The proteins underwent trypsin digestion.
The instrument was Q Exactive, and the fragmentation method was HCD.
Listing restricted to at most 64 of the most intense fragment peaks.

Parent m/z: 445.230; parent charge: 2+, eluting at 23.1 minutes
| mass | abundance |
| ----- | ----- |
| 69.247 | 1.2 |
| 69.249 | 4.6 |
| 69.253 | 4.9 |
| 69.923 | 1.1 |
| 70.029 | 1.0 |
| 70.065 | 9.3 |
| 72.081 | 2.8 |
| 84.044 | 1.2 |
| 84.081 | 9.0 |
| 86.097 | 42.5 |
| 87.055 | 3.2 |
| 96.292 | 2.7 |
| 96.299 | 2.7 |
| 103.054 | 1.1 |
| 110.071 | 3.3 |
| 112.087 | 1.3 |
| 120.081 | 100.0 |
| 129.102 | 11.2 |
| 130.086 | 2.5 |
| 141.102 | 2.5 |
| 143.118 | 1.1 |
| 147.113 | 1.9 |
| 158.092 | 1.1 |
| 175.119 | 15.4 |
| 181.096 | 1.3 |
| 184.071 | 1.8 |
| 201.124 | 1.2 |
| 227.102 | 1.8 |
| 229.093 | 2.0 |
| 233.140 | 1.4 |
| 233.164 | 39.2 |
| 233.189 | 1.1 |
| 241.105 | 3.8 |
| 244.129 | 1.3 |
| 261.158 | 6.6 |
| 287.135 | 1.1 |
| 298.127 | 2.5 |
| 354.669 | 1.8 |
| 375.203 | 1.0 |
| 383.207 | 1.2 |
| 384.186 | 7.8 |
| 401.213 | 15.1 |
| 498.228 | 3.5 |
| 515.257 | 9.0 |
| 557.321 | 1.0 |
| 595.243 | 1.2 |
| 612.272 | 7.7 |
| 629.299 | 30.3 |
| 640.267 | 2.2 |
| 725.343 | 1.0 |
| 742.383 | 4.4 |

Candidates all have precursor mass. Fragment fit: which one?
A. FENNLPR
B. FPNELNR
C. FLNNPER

The answer is C. Ion types: b and y; matched: 2 for A, 2 for B and 7 for C.

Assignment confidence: 0.99
Peak annotations: imm. P (70.065) | imm. E-H2O (84.044) | imm. L/I (86.097) | imm. N (87.055) | imm. R-NH3 (112.087) | imm. F (120.081) | y1-NH3 (158.092) | y1 (175.119) | PE internal (227.102) | NN internal (229.093) | a2 (233.164) | b2 (261.158) | y2-NH3 (287.135) | b3 (375.203) | y3-H2O (383.207) | y3-NH3 (384.186) | y3 (401.213) | y4-NH3 (498.228) | y4 (515.257) | y5-NH3 (612.272) | y5 (629.299) | y6 (742.383)